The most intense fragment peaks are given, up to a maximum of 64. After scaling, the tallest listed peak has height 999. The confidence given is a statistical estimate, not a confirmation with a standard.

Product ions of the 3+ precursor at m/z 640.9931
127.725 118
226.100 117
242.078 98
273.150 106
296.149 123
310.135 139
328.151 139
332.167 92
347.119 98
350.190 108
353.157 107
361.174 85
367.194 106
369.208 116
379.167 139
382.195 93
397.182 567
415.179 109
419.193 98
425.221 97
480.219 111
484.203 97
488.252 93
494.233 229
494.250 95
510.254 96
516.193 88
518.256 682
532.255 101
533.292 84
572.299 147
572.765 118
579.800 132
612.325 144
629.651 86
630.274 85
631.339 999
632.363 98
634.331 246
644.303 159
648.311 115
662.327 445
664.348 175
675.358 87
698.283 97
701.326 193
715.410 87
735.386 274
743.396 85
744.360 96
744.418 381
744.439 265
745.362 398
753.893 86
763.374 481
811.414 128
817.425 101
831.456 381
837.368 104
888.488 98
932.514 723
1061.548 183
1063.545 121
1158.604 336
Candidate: HSTAPPATPETSILVEDR (prob. 99%)
Elemental formula: C82H133N23O30 | Matched intensity: 59% | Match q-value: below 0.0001 | Source protein: Alpha-ketoglutarate dehydrogenase subunit 4, mitochondrial (kgd4, G2TRP3) | Precursor neutral mass: 1919.957 Da
Assignments:
y(3): 419.19
y(4): 518.26
y(5): 631.34
y(6): 744.42
y(7): 831.46
y(8): 932.51
y(9): 1061.55
y(10): 1158.60
y(10)^2: 579.80
b(4): 397.18
b(5): 494.23
b(6)^2: 296.15
b(7): 662.33
b(8): 763.37
b(8)^2: 382.20
y(14)-H2O^2: 753.89
b(4)-H2O: 379.17
b(7)-H2O: 644.30
b(8)-H2O: 745.36
a(7): 634.33
internal TPE: 328.15
internal PETS: 415.18

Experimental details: Material from Schizosaccharomyces pombe 927 was analysed. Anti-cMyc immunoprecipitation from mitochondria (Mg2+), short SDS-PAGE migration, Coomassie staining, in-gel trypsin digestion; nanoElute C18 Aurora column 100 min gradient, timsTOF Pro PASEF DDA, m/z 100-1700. The enzyme used for digestion was trypsin. The mass spectrometer used for acquisition was timsTOF Pro.